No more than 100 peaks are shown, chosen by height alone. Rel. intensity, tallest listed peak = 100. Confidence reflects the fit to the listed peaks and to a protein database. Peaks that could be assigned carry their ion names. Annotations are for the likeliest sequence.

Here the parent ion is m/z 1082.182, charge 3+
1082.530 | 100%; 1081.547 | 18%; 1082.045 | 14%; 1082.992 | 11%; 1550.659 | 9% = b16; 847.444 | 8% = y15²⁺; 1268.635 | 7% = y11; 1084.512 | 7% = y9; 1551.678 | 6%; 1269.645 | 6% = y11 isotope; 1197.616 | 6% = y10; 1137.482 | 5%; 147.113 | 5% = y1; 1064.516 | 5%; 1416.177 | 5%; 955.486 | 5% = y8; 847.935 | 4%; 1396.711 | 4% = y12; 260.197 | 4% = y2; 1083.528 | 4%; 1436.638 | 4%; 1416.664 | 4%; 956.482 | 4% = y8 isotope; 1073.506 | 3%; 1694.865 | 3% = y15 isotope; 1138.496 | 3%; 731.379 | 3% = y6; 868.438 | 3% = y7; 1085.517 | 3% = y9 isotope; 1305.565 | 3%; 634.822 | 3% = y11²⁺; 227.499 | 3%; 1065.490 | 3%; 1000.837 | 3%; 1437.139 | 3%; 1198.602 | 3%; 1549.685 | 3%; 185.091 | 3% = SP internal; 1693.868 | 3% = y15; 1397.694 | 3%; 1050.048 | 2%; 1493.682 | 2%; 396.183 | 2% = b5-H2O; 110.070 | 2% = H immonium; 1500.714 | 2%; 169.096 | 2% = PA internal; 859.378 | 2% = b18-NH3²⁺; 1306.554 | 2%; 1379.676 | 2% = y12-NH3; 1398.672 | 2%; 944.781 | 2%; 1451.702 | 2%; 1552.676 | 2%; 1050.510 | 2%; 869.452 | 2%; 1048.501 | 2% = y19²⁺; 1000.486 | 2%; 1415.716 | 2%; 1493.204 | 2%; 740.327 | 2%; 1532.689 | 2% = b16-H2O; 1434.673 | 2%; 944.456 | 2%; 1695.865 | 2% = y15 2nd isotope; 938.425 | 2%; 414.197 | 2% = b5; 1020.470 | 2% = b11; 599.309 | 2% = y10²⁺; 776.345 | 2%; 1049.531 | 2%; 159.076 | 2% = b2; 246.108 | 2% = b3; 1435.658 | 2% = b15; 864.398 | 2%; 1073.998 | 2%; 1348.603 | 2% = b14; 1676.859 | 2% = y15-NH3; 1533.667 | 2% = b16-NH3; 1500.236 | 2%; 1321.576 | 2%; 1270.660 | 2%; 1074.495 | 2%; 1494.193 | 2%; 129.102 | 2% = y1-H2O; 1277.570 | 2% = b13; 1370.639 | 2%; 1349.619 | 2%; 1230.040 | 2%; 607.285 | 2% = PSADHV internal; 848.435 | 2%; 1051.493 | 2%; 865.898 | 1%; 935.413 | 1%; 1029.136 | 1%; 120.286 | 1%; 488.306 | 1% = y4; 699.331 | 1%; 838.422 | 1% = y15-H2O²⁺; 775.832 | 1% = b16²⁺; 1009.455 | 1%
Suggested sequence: TGSPAPSADHVQEASDPSLQALESHQDDILK via the M+1 peak [probable]
Modified residues: none
Molecular formula: C136H215N39O53
Share of listed intensity explained: 32%
Source protein: Aminoacyl tRNA synthase complex-interacting multifunctional protein 2 (AIMP2, Q0II26)
Position in protein: 34-64
Organism: Bos taurus
Precursor neutral mass: 3243.524 Da (M+1 peak)
Order taken from the database: T1-G2, P4-A5, P6-V11, P17-L19, Q26-D27, D28-I29

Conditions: Species: Bos taurus. Conditions of this sample: strain: Holstein; material: rumen epithelium. Digestion enzyme: trypsin. These are HCD spectra acquired on Q Exactive HF.